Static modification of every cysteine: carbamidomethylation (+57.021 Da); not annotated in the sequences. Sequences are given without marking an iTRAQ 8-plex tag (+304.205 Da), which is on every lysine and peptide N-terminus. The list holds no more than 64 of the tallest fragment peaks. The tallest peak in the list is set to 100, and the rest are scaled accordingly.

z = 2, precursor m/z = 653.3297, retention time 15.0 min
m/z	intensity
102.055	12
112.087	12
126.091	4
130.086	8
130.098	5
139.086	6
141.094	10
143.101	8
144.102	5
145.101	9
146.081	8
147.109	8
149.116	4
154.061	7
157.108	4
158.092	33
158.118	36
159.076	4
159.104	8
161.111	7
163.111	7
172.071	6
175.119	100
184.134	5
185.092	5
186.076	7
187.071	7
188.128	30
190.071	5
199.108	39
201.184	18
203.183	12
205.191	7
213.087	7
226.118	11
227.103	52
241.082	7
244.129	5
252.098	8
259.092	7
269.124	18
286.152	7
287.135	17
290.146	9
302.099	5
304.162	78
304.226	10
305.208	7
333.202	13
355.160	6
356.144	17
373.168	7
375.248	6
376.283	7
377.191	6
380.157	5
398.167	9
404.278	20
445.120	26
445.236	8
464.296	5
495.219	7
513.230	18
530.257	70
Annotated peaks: immonium E at 102.055; immonium R-NH3 at 112.087; y1-H2O at 157.108; y1-NH3 at 158.092; y1 at 175.119; y2-H2O at 286.152; y2-NH3 at 287.135; internal GED at 302.099; y2 at 304.162; whole tag at 305.208; internal PEE at 356.144; a1 at 376.283; b1 at 404.278; y4-NH3 at 513.230; y4 at 530.257
Peptide candidates:
- VAGEDPEER, 99%
PTMs: only the fixed ones
Molecular formula: C47[13C]7H88N15[15N]O21
Bond coverage: 4 of 8
Order taken from the database: A2-D5, P6-E7

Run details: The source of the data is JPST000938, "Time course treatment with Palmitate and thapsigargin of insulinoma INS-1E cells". The material is from Rattus rattus. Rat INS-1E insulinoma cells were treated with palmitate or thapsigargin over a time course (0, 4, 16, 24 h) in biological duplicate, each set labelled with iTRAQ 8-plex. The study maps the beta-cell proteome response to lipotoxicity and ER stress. The digesting enzyme was trypsin. Fragment spectra were generated by HCD and measured on LTQ Orbitrap Velos.